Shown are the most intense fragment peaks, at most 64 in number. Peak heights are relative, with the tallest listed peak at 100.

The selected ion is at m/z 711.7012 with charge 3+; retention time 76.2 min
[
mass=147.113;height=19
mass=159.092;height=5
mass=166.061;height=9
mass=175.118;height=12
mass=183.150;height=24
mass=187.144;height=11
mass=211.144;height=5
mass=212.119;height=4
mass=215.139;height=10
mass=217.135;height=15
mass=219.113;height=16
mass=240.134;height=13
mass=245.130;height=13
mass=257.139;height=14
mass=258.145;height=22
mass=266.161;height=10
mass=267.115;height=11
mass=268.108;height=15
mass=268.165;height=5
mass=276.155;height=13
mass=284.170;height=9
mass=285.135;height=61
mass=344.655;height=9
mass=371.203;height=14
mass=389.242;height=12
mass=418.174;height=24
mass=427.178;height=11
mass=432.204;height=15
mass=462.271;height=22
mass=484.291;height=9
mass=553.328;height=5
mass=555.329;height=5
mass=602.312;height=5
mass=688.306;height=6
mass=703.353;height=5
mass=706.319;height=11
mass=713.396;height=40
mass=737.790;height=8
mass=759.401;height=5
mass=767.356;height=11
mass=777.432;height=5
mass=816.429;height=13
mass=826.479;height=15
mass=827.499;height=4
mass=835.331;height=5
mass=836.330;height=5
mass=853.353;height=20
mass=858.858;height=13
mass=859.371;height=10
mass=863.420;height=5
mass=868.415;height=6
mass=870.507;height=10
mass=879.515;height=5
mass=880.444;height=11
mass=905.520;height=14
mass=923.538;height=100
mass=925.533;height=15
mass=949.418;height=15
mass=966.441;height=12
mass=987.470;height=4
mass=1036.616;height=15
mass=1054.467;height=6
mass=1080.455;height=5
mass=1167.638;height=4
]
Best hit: [Carbamyl]-KGDFNTM[Oxidation]LMLPLGTALSHK (good, 85%)
Molecular formula: C93H153N25O28S2
Matched intensity: 51%
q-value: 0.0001
From protein: Vitellogenin domain-containing protein (DPMN_192633, A0A9D4BFA6)
Organism: Dreissena polymorpha
Order not fixed by the main ion series: K1-T6, G13-T14
Fragment matches:
923.538	y9
713.396	y7
418.174	b7-H2O^2+
183.150	int. LP-CO
462.271	y9^2+
853.353	b7
147.113	y1
826.479	y8
1036.616	y10
949.418	b8-NH3
371.203	y3
905.520	y9-H2O
966.441	b8
427.178	b7^2+
706.319	b6
266.161	y2-H2O
344.655	b6-H2O^2+
484.291	y4
284.170	y2
688.306	b6-H2O
268.165	int. PLG
211.144	int. LP
836.330	b7-NH3
555.329	y5
1080.455	b9-NH3
835.331	b7-H2O
1167.638	y11

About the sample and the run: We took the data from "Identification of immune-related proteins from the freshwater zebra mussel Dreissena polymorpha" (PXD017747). Sample organism: Dreissena polymorpha. Proteolysis was carried out with trypsin. The peptides were measured on Q Exactive HF.